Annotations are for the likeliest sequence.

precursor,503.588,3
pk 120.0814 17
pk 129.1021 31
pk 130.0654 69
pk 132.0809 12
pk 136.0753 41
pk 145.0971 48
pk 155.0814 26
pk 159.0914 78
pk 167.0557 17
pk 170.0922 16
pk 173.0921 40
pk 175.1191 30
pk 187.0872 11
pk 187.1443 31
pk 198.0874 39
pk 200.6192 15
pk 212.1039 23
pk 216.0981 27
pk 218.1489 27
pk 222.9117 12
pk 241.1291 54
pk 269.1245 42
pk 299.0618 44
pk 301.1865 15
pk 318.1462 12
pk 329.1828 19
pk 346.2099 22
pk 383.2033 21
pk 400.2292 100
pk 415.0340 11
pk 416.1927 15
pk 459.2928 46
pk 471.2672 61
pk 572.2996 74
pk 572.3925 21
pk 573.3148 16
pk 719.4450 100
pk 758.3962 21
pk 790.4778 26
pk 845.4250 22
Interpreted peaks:
175.12,y1
400.23,y3
200.62,y3^2
471.27,y4
758.40,y6
845.43,y7
173.09,b2
329.18,b4
383.20,y3-17
155.08,b2-18
212.10,b3-18
145.10,a2
301.19,a4
136.08,imm. Y
159.09,imm. W
Top hit: ATGVYTASWTAPQR
How sure: 99%
Cleavages seen: 7 of 13
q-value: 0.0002
Residues the ladder does not order: A1-T2, G3-V4, Y5-A7, W9-T10, P12-Q13

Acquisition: Sample origin: Verticillium dahliae JR2. Experimental condition: strain: JR2; material: mycelium; medium: simulated xylem medium; time: 2 days; extract: GFP pull-down eluate. The protein sample was treated with trypsin for digestion. Measurements were performed with Q Exactive HF as the instrument. Fragment peaks have been charge-reduced to 1+ wherever their charge could be determined.